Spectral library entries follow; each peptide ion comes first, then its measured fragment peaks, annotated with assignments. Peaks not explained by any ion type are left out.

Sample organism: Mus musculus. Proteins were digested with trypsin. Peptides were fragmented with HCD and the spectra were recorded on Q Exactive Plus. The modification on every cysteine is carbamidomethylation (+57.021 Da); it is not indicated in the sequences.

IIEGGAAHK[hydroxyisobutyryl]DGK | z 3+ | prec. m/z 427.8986
102.0548 86 E immonium
110.0715 679 H immonium
129.1026 716 y1-18
130.0867 187 y1-17
147.1133 165 y1
186.0880 130 internal GGA
186.1243 144 y2-18
187.1087 103 y2-17
199.1811 999 a2
204.1349 785 y2
209.1038 176 internal AH
215.1393 340 internal IE-28
227.1762 140 b2
243.1348 132 internal IE
319.1632 199 y3
335.6810 158 y5^2
352.2002 237 internal HK[hydroxyisobutyryl]
371.2006 95 y6^2
423.2379 94 internal AHK[hydroxyisobutyryl]
435.2311 92 y8^2
463.7393 174 y9^2
467.2258 170 internal HK[hydroxyisobutyryl]D
515.2820 130 y4-18
519.2538 182 y10-18^2
533.2969 594 y4
538.2675 80 internal AHK[hydroxyisobutyryl]D
652.3449 114 y5-18
670.3533 411 y5
741.3933 229 y6
926.4763 368 y9
Match probability: 0.90